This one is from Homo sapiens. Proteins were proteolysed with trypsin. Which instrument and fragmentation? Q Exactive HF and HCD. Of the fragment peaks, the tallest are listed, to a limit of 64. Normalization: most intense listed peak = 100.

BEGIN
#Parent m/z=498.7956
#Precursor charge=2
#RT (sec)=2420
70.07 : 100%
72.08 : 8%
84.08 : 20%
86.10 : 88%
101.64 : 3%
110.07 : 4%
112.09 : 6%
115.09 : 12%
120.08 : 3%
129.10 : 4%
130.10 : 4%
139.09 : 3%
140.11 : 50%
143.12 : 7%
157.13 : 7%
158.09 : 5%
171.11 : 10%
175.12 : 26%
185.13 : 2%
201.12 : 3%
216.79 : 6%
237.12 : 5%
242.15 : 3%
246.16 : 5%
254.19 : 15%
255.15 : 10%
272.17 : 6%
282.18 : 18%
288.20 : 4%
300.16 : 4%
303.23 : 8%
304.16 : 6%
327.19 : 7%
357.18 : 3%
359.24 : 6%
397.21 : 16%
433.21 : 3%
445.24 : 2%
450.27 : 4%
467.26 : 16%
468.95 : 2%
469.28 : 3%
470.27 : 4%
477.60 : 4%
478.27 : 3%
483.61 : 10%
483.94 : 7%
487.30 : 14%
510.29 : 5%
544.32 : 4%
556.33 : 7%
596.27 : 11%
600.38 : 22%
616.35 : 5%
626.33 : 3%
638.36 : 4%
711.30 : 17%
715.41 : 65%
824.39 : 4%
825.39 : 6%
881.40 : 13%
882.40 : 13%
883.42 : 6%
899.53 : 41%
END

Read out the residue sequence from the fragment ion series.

With m/z 498.7956 and charge 2+, the precursor has a neutral mass of 995.577 Da.

y ladder from the C-terminus, baseline water + proton = 19.018:
y1 175.12: +156.10 = R
y2 246.16: +71.04 = A
y3 359.24: +113.08 = L/I
y4 487.30: +128.06 = Q
y5 600.38: +113.08 = L/I
y6 715.41: +115.03 = D
y? 899.53: +184.12 = perhaps A + L/I (order unknown)
What is left from the last y ion to MH+: 97.05 = P

Take a proton (1.007) as the start and read the b series from the N-terminus:
b? 282.18: +281.17 = a gap of unknown composition
b? 397.21: +115.03 = D
b? 510.29: +113.08 = L/I
b? 638.36: +128.07 = Q
Step from the last b ion to MH+ less water: 340.21 = a gap of unknown composition

Putting the steps together: P(184.12 Da)DLQLAR. This is not a full sequence. Mass does not tell L from I, so L stands for either.

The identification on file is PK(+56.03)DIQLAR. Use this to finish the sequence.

184.12 Da is K(+56.03), whose residues add up to 184.121.
Peptide mass: 995.576 Da (calculated).

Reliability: good
Assignments:
- y1, 175.12
- y2, 246.16
- y3, 359.24
- y4, 487.30
- y5, 600.38
- y6, 715.41
- y7, 899.53
- y7^2, 450.27
- b2, 282.18
- b3, 397.21
- b4, 510.29
- b5, 638.36
- y1-NH3, 158.09
- y4-NH3, 470.27
- a2, 254.19
- internal LA-CO, 157.13
- internal LA, 185.13
- internal IQ, 242.15
- internal K(+56.03)D, 300.16
- internal DIQ, 357.18
- Imm-P, 70.07
- Imm-L/I, 86.10
- Imm-R-NH3, 112.09